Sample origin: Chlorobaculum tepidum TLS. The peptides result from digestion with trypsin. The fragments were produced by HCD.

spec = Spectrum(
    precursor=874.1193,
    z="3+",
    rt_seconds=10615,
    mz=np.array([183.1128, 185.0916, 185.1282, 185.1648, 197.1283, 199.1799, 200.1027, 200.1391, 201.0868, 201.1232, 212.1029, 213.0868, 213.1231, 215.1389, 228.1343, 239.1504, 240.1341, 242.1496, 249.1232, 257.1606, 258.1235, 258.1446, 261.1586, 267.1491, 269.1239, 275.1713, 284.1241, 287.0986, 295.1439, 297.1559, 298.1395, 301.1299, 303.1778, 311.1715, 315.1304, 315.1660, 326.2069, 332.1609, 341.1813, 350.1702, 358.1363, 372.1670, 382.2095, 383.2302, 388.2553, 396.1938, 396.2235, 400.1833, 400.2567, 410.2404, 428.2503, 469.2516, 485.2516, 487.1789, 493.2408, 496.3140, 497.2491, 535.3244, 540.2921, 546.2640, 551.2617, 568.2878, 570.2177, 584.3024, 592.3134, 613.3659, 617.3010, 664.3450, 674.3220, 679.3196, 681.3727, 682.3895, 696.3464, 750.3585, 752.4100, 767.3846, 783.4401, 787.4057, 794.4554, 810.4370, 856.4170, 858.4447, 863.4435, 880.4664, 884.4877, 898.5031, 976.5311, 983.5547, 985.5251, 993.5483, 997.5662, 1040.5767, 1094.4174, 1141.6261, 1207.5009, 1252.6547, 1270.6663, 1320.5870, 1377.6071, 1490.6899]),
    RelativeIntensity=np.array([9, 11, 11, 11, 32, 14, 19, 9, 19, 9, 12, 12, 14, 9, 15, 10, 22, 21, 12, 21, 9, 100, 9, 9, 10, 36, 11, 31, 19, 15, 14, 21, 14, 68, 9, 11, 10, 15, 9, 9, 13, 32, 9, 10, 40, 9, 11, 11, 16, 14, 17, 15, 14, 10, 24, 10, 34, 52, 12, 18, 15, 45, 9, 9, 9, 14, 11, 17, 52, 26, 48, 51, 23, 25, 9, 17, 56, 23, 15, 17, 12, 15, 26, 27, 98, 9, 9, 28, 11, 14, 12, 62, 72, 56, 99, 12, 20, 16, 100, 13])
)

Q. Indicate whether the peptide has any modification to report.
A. No.

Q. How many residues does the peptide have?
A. Residue count: 25.

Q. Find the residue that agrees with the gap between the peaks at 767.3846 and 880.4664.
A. That is a gap of 113.0818, so it matches leucine or isoleucine (L/I) (residue mass 113.0841).

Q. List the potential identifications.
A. GAAPVNWAIINGDAETGVTTFFLQK (very strong)

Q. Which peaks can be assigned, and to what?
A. {"200.1027": "b3+", "240.1341": "int AAP", "257.1606": "y2-H2O+", "258.1446": "y2-NH3+", "275.1713": "y2+", "287.0986": "int NGD", "297.1559": "b4+", "311.1715": "int PVN", "332.1609": "int TTF-H2O", "350.1702": "int TTF", "358.1363": "int NGDA", "372.1670": "int NWA", "382.2095": "int APVN", "388.2553": "y3+", "396.1938": "int TFF", "396.2235": "b5+", "400.1833": "int INGD", "485.2516": "int NWAI", "493.2408": "b6-NH3+", "497.2491": "int PVNW", "535.3244": "y4+", "568.2878": "int PVNWA", "679.3196": "b7-NH3+", "681.3727": "int PVNWAI", "682.3895": "y5+", "696.3464": "b7+", "750.3585": "b8-NH3+", "767.3846": "b8+", "783.4401": "y6+", "863.4435": "b9-NH3+", "880.4664": "b9+", "884.4877": "y7+", "976.5311": "b10-NH3+", "983.5547": "y8+", "993.5483": "b10+", "1040.5767": "y9+", "1141.6261": "y10+", "1252.6547": "y11-H2O+", "1270.6663": "y11+"}

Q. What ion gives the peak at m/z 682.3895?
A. The ion observed at m/z 682.3895 is y5+. It represents the last 5 residues (FFLQK), charge 1+.

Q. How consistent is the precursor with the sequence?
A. theoretical_mz=874.1184; error=+1.1 ppm.

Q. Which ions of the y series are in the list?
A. y2, y3, y4, y5, y6, y7, y8, y9, y10 and y11.

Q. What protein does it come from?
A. Methionyl-tRNA formyltransferase (fmt, Q8KCG8), residues 120 to 144.